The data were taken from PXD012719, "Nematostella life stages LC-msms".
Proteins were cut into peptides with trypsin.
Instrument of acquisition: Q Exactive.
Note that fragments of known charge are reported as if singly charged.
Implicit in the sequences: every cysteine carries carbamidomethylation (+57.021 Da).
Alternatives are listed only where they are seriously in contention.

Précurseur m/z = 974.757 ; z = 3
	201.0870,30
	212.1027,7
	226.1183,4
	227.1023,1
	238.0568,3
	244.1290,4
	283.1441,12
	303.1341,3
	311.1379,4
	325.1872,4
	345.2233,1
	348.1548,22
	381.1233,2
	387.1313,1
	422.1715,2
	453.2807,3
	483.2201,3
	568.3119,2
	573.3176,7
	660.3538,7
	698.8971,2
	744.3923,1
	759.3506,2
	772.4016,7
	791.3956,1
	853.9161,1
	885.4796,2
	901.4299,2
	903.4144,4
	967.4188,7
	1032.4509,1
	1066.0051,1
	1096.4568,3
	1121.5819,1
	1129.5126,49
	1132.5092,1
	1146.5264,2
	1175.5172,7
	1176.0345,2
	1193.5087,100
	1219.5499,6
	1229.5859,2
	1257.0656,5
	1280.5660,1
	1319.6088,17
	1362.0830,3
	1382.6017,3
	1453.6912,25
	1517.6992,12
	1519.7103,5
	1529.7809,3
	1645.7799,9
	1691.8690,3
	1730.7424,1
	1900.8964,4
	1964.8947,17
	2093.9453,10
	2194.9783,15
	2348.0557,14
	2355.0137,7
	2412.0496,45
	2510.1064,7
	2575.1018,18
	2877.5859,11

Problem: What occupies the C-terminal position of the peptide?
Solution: Arginine, symbol R.

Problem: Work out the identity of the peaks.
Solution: 345.2233 y3 +GLR, 573.3176 y5 +PM, 660.3538 y6 +S, 967.4188 y8 +CM[Oxidation], 1096.4568 y9 +E, 1193.5087 y10 +P, 1517.6992 y13 +PNI, 759.3506 y13++, 1645.7799 y14 +K, 1964.8947 y17 +GFD, 2093.9453 y18 +E, 2194.9783 y19 +T, 2355.0137 y20 +C, 2412.0496 y21 +G, 2575.1018 y22 +Y, 201.0870 b2 +AE, 348.1548 b3 +F, 903.4144 y8-CH4SO, 1129.5126 y10-CH4SO, 1453.6912 y13-CH4SO, 1900.8964 y17-CH4SO, 2348.0557 y21-CH4SO, 212.1027 internal-PN, 227.1023 internal-PE, 244.1290 internal-DK, 283.1441 internal-FY-CO, 311.1379 internal-FY, 325.1872 internal-PNI, 381.1233 internal-YGC, 387.1313 internal-PEC, 453.2807 internal-KPNI

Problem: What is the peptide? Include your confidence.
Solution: AEFYGCTEGFDKPNIPECM[Oxidation]SPMGLR 99%

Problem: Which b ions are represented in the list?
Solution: b2 and b3.

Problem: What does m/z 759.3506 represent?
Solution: For m/z 759.3506, the assignment is y13++: the last 13 residues (PNIPECMSPMGLR), charge 2+.